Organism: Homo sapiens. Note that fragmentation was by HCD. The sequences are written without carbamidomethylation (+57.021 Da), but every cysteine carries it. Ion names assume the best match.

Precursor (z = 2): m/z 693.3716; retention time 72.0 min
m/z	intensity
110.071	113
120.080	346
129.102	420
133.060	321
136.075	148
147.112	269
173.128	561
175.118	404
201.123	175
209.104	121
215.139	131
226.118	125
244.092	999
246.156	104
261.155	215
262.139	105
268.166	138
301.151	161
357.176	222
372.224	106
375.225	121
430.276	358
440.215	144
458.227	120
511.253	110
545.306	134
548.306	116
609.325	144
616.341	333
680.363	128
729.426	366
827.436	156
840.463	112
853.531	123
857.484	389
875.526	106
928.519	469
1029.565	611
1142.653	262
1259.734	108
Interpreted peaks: 175.118 y1; 215.139 int(LT); 244.092 b2; 246.156 y2; 301.151 int(TAQ); 357.176 b3; 430.276 y4; 440.215 b4-H2O; 458.227 b4; 511.253 b5-H2O; 545.306 y5; 616.341 y6; 729.426 y7; 840.463 y8-NH3; 857.484 y8; 928.519 y9; 1029.565 y10; 1142.653 y11
Peptide: DQLTAQLADLAAR (0.99)
Modifications: none; Elemental formula: C58H100N18O21; Calculated monoisotopic mass: 1384.7310 Da; Error: -1.7 ppm; Explained intensity: 57%; Protein: Vinculin (VCL, P18206); Residues: 549-561; Observed mass: 1384.729 Da; Order not fixed by the main ion series: D1-Q2, L10-A11